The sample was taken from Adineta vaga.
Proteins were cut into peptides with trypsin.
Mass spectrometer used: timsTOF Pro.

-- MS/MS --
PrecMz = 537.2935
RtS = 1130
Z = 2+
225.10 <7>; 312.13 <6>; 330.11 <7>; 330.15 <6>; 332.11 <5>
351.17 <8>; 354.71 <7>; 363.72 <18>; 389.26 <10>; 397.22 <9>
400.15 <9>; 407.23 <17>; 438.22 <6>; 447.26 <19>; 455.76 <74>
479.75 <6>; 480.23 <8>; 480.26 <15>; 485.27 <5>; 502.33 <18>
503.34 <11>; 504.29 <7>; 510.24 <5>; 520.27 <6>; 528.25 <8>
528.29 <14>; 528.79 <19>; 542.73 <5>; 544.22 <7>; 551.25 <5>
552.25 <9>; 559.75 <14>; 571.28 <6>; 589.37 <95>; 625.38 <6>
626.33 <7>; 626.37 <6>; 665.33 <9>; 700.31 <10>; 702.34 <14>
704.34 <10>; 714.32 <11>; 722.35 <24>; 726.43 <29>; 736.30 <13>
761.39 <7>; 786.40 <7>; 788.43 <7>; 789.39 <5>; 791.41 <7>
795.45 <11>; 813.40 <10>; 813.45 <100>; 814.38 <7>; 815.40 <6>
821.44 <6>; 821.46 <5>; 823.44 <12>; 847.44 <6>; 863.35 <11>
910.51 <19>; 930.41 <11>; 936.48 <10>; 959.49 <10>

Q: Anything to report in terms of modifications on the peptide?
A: No modifications to list.

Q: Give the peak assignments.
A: 389.26 y3; 502.33 y4; 589.37 y5; 726.43 y6; 363.72 y6^2; 813.45 y7; 407.23 y7^2; 910.51 y8; 455.76 y8^2; 354.71 y6-H2O^2; 795.45 y7-H2O; 330.15 b3-H2O; 528.29 parent-H2O^2; 225.10 int SH; 312.13 int SHS

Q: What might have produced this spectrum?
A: YPSHSITLR
Posterior probability: 99%

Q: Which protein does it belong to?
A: Beta-lactamase-related domain-containing protein (EDS130_LOCUS26211, A0A814XIH0, Adineta ricciae), residues 121 to 129 (not unique: other genes encoding it, 15).